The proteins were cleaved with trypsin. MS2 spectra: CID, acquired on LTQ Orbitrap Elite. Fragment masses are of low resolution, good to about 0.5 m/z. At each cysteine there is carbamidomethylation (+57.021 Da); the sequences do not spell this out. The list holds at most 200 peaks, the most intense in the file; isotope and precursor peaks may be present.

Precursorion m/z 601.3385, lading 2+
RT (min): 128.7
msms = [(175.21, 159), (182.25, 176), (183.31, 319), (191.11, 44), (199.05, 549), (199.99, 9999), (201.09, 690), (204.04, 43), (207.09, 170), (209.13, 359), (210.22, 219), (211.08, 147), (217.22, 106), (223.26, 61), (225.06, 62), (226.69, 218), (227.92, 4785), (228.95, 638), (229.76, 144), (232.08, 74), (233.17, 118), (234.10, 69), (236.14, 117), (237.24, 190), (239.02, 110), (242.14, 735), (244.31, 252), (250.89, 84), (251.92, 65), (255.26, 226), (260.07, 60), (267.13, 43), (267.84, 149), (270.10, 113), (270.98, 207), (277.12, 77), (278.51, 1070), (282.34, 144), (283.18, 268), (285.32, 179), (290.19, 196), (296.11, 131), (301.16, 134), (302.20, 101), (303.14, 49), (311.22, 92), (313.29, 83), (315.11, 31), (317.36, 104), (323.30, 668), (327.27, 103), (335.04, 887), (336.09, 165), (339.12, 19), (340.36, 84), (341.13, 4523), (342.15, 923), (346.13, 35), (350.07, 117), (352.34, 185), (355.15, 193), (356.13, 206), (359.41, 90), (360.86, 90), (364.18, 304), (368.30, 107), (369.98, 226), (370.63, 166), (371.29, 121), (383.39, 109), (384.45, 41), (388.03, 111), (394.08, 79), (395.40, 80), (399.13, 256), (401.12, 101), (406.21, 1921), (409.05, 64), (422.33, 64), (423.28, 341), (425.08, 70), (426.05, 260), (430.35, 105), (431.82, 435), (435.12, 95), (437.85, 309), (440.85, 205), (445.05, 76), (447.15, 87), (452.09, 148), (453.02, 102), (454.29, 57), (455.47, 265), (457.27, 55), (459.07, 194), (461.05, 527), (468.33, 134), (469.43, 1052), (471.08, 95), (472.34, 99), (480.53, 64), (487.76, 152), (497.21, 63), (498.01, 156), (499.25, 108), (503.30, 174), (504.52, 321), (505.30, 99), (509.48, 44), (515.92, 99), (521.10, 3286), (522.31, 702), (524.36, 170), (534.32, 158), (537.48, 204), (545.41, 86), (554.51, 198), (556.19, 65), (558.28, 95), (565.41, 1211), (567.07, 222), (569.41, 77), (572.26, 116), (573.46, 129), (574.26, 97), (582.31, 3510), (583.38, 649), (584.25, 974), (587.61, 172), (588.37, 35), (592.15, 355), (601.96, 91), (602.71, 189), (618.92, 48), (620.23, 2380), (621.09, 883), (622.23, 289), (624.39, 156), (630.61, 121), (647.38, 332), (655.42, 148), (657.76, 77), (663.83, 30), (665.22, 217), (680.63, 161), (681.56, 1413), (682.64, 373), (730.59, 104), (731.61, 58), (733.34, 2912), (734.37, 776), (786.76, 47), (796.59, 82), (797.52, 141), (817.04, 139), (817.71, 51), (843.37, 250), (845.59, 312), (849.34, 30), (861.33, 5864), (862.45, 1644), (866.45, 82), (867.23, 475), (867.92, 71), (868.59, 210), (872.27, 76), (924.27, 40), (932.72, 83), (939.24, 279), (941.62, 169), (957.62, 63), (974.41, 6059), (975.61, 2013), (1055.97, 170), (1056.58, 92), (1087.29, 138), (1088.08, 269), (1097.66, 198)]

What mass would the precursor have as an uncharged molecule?
Take the m/z, subtract 1.00728, multiply what remains by 2, and you get 1200.662 Da.

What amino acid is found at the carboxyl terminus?
Lysine, K.

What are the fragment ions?
335.04: y3, 406.21: y4, 521.10: y5, 620.23: y6, 733.34: y7, 861.33: y8, 974.41: y9, 227.92: b2, 341.13: b3, 469.43: b4, 582.31: b5, 681.56: b6, 843.37: y8-H2O, 323.30: b3-H2O, 565.41: b5-NH3, 199.99: a2, 583.38: b5 M+1, 621.09: y6 M+1, 682.64: b6 M+1, 734.37: y7 M+1, 862.45: y8 M+1

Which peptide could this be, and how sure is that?
NIIQLVDAGMK (99%)

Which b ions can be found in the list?
b2, b3, b4, b5 and b6.

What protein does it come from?
3-hydroxy-5-phosphonooxypentane-2,4-dione thiolase (lsrF, Q8XAZ1), residues 155 to 165.

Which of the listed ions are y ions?
y3, y4, y5, y6, y7, y8 and y9.

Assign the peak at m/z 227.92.
The peak at m/z 227.92 belongs to b2, i.e. the first 2 residues (NI), charge 1+.